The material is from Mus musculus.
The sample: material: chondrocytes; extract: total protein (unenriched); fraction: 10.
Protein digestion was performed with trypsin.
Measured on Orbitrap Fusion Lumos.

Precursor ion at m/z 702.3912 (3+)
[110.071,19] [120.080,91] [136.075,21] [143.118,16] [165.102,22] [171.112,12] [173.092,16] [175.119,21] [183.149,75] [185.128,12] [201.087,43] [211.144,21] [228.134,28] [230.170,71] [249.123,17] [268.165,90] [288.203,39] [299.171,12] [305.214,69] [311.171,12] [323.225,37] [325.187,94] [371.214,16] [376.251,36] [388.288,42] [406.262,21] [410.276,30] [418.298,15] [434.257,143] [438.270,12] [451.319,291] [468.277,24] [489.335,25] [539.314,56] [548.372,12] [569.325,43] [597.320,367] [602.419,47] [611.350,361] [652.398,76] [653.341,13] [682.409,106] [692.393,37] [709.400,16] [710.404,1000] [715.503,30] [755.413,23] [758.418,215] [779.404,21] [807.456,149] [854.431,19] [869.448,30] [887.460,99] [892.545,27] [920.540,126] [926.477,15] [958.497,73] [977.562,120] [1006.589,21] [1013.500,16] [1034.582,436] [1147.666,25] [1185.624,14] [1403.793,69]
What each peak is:
451.319: y1
611.350: y2
758.418: y3
887.460: y4
958.497: y5
1185.624: y8
434.257: b1
597.320: b2
710.404: b3
807.456: b4
920.540: b5
977.562: b6
1034.582: b7
1147.666: b8
869.448: y4-H2O
692.393: b3-H2O
406.262: a1
569.325: a2
682.409: a3
892.545: a5
1006.589: a7
143.118: int IG-CO
171.112: int IG
173.092: int AE-CO
183.149: int LP-CO
185.128: int LA
201.087: int AE
211.144: int LP
228.134: int IGG
268.165: int PIG
299.171: int GGLA
325.187: int PIGG
438.270: int PIGGL
120.080: immonium F
136.075: immonium Y
305.214: whole tag
Call: (+304.21)-EYLPIGGLAEFC(+57.02)K(+304.21)
Assignment confidence: secure, 99%
Chemical formula: C85[13C]14H155N17[15N]4O26S
Theoretical neutral mass: 2104.1524 Da
Precursor mass error: -0.3 ppm
Matched intensity: 84%
Bond coverage: 12 of 12
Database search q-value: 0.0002
From protein: Aspartate aminotransferase, mitochondrial (Got2, P05202)
Residues: 95-107
Organism: Mus musculus
Precursor neutral mass: 2104.152 Da
Order not fixed by the main ion series: none